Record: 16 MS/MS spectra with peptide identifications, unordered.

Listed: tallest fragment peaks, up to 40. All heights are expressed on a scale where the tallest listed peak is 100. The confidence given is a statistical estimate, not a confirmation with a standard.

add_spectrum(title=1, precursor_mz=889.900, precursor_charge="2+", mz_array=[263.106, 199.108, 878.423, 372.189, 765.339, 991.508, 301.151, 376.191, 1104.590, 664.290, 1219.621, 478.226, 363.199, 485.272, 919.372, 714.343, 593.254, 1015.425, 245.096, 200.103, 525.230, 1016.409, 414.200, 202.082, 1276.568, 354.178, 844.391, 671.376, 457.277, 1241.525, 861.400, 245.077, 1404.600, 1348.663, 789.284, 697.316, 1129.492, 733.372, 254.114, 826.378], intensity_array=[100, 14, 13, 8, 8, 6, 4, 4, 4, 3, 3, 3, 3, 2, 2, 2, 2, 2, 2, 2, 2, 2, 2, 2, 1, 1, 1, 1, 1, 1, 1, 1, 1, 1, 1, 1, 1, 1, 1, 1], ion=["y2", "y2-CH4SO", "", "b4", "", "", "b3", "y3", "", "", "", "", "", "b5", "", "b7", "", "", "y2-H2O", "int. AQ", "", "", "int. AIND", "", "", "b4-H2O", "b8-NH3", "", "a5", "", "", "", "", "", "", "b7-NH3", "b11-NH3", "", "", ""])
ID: TAQAINDFNNGEQLPM[Oxidation] (confidence 90%)

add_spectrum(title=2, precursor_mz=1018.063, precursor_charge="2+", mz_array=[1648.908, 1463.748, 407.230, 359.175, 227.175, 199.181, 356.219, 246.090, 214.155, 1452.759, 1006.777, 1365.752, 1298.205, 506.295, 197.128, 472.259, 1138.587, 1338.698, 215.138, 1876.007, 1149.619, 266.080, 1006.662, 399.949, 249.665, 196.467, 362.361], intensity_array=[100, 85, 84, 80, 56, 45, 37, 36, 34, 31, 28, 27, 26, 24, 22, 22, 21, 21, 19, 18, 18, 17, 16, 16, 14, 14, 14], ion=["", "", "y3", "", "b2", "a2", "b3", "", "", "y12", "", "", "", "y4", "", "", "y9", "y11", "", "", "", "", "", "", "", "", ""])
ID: LLELLNSIDEQFLVPYK selected as M+1 (confidence 90%)

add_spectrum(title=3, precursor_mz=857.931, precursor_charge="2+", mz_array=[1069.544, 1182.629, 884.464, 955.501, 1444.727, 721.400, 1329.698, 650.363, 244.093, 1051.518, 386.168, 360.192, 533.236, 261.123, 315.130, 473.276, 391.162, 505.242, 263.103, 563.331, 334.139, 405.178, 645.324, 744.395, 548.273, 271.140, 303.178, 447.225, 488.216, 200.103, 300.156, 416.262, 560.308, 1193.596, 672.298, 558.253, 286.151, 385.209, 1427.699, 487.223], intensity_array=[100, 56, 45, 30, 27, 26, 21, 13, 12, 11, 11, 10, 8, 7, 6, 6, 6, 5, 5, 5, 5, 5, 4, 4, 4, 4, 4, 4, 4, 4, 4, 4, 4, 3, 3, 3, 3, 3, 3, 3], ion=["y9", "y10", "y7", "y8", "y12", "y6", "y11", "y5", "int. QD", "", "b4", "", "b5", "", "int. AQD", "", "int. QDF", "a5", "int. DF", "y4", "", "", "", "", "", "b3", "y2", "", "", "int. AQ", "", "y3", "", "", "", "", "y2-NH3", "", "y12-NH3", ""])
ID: AAQDFINAYASFLQR (confidence 99%)

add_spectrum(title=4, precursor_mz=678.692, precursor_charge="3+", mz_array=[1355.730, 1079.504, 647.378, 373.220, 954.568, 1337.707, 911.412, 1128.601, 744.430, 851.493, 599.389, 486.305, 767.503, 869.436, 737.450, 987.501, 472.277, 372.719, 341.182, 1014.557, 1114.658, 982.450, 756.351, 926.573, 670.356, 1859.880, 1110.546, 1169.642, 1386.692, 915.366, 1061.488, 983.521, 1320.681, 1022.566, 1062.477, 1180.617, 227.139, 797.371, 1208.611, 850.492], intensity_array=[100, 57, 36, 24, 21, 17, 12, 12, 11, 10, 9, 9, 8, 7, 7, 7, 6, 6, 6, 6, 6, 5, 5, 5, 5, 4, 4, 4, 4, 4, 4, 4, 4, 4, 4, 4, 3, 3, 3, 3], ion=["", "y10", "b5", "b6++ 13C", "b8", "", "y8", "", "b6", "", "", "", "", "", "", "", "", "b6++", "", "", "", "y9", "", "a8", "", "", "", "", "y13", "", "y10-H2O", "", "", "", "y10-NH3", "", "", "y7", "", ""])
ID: KLYEIPPIPANDADTFTK selected as M+1 (confidence 90%)

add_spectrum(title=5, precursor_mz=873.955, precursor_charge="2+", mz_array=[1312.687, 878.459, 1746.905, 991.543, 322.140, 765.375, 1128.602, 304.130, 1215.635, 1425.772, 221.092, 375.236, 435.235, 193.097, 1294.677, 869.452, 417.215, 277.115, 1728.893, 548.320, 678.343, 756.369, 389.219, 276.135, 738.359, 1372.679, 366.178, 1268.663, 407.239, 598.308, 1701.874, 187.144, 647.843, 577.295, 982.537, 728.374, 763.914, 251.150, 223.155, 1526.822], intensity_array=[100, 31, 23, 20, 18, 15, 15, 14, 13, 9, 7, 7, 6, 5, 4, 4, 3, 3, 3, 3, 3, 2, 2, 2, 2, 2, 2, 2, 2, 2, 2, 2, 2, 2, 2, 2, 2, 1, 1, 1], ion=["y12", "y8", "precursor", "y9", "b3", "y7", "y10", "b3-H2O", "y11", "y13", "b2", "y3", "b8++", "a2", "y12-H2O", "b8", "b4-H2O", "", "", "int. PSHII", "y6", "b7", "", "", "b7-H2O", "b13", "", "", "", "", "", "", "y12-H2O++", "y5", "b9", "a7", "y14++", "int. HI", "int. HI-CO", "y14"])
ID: GYTLPSHIISTSDVTR (confidence 99%)

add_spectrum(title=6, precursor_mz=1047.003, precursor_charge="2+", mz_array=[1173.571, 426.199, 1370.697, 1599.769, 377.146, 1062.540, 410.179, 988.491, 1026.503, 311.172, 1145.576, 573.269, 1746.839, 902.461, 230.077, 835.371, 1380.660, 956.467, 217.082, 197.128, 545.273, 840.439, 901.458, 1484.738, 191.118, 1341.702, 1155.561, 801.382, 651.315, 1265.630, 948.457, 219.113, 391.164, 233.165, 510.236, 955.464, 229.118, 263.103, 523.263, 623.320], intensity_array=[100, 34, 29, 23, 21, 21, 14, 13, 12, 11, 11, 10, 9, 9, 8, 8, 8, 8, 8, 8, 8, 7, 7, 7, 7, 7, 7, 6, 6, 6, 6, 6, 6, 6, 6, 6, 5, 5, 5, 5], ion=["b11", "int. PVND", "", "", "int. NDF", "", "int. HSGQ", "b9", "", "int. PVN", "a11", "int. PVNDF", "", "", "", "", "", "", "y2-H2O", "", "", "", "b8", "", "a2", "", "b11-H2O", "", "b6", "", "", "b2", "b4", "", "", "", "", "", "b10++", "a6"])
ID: FADGFLIHSGQPVNDFIDT (confidence 90%)

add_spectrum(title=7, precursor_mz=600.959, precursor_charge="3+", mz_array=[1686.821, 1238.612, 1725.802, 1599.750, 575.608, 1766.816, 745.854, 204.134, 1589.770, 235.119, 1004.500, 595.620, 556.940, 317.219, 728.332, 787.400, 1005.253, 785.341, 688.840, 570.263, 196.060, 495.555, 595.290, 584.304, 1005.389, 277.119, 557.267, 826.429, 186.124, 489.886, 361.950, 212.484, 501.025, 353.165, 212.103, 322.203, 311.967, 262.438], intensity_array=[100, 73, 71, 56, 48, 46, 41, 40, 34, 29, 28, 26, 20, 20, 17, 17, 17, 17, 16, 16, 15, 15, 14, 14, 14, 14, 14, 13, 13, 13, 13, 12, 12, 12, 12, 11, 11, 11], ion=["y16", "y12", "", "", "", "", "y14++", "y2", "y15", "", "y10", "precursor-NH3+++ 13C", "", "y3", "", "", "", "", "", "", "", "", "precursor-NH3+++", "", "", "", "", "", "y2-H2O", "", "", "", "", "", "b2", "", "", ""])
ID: NPVDHPHGGGNHQHIGK (confidence 90%)

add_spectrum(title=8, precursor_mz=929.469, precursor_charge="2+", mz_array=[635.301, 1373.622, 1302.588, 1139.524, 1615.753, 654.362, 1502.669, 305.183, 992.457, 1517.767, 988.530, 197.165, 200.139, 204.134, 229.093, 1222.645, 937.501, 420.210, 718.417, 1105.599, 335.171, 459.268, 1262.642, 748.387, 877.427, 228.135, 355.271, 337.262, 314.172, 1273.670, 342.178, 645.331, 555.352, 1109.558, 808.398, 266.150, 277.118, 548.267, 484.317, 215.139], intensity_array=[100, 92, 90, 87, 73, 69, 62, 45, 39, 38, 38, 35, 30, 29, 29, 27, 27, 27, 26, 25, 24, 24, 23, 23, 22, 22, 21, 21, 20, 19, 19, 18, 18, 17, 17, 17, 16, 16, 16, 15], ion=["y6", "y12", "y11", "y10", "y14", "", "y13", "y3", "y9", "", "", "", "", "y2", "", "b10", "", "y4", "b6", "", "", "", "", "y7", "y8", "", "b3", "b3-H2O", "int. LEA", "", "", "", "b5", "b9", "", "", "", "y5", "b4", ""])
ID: KLLEAYFDEISQDTGK selected as M+1 (confidence 99%)

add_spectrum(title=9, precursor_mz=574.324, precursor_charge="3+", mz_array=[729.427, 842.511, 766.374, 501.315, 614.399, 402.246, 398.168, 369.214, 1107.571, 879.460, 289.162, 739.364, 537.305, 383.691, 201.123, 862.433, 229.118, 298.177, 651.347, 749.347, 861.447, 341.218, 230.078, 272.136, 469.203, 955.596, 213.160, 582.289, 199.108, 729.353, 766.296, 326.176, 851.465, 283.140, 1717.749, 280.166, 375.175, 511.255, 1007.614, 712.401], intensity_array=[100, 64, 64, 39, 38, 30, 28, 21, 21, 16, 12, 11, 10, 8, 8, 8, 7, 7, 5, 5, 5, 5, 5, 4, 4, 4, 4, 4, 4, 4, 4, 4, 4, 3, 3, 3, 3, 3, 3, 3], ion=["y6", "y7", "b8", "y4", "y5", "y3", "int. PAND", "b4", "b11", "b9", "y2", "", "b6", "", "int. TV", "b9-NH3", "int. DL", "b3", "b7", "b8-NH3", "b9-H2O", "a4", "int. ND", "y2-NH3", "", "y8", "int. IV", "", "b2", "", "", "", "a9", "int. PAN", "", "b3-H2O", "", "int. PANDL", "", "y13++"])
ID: PTVAPANDLLDIVLNR (confidence 99%)

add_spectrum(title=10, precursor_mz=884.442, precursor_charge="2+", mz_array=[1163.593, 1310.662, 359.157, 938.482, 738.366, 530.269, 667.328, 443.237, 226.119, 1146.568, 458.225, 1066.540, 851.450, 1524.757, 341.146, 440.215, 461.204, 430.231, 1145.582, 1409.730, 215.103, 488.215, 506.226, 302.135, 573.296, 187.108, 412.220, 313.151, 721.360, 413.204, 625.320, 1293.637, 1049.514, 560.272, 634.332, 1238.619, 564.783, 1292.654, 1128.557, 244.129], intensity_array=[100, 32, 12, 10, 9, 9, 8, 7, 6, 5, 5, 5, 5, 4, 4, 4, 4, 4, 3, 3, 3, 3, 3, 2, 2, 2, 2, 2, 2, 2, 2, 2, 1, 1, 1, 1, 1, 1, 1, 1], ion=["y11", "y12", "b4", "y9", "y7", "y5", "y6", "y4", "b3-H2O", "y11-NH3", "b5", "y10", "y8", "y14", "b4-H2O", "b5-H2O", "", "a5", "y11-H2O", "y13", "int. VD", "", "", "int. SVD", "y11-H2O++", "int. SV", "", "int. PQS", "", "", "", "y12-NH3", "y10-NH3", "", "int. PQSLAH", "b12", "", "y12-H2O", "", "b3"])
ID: GSVDVFPQSLAHSPNGR (confidence 99%)

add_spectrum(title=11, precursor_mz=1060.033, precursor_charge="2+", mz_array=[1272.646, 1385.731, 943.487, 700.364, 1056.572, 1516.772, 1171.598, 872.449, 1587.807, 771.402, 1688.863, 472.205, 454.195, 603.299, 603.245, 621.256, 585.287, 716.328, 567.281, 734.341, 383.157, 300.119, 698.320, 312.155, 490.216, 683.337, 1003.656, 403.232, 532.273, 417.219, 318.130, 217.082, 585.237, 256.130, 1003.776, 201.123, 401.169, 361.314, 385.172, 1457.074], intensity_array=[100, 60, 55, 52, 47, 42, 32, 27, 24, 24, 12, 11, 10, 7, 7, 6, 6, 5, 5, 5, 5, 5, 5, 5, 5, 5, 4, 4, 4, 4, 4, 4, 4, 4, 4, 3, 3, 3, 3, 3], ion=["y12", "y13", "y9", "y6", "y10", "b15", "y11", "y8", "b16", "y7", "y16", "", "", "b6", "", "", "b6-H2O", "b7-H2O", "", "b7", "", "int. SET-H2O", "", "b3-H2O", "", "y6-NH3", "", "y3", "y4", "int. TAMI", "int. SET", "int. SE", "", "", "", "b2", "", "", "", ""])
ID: ISETTAMITDIATAPAEIDR (confidence 99%)

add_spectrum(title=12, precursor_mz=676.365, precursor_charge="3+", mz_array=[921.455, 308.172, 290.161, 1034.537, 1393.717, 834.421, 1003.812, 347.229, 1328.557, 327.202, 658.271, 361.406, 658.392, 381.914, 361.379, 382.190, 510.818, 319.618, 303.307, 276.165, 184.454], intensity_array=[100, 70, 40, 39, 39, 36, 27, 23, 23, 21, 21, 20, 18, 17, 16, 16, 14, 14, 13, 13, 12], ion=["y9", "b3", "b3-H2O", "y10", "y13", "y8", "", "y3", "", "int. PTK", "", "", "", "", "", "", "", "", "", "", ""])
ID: AVHPTKPYVLSGSDDLTVK (confidence 90%)

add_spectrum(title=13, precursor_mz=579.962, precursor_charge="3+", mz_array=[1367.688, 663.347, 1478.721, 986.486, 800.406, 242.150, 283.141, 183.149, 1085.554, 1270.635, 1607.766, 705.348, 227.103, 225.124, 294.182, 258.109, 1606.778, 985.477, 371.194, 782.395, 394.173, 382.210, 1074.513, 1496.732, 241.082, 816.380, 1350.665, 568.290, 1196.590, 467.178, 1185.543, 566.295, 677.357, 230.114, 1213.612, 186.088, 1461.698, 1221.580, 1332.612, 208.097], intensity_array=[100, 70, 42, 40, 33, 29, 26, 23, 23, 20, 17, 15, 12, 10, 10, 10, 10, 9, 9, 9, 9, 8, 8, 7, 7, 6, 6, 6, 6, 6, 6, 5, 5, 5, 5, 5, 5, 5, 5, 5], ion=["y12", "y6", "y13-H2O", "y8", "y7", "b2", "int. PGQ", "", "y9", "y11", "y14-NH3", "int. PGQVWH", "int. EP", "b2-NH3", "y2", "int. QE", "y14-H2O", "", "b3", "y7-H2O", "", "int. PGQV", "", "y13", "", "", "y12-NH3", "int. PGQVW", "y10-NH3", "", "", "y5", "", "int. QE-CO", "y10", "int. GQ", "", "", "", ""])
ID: IQEPGQVWHPNSAFK (confidence 99%)

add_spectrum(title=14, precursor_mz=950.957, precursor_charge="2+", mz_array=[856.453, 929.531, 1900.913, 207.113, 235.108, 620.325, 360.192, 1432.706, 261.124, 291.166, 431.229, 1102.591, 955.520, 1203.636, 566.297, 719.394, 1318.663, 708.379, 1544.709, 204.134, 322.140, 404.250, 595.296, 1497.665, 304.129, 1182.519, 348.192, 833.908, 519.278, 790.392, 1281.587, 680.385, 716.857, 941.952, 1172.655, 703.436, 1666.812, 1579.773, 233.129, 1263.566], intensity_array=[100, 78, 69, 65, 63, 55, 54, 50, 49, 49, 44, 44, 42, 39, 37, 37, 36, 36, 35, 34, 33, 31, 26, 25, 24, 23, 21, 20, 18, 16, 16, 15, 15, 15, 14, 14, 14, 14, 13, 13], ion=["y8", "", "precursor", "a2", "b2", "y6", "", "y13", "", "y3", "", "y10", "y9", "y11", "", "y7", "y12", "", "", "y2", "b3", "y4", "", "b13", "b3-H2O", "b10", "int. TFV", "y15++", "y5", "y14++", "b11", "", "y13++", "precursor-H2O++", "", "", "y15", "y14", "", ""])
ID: YASFNDTFVHVTDLSGK (confidence 99%)

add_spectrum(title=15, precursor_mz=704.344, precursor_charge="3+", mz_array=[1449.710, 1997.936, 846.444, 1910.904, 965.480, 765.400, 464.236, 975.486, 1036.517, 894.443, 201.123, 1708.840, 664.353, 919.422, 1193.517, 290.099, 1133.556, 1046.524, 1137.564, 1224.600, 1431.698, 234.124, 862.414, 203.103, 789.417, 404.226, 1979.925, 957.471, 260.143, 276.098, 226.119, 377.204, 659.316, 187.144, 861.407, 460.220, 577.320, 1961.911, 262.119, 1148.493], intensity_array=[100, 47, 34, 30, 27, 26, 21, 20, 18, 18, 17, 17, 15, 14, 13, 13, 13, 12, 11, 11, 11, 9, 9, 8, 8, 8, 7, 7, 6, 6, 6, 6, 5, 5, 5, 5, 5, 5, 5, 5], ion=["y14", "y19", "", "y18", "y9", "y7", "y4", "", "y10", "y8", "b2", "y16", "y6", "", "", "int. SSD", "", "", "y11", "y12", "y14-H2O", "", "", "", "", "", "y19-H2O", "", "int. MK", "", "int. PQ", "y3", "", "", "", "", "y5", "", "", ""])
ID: ISSDMKPQSTAAETSISTEK (confidence 99%)

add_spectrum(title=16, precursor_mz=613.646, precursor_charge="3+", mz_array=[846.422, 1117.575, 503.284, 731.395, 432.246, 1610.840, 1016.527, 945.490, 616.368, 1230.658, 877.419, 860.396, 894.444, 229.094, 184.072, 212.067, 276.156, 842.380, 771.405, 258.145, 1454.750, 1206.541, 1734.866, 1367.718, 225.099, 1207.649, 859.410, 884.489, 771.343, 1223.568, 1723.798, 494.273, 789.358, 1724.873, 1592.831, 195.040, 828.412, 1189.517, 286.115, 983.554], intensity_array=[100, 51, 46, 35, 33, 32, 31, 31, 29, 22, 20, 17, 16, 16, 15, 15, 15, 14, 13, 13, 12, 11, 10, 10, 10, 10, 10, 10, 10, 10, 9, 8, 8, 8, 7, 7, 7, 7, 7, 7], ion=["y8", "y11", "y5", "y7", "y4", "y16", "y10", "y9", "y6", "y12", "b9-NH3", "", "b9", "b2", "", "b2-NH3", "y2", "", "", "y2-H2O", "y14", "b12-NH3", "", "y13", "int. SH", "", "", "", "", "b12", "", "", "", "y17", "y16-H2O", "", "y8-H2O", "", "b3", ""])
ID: NNGVSHLTAVDDLAGVEK (confidence 99%)

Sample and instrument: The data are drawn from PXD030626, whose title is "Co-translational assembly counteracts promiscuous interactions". Species: Saccharomyces cerevisiae. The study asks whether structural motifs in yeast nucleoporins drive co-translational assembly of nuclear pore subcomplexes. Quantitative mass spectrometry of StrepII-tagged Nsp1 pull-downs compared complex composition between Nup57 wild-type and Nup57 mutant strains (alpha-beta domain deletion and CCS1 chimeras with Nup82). Digested with trypsin. The mass spectrometer was Orbitrap Fusion Lumos. Note that fragments of known charge are reported as if singly charged.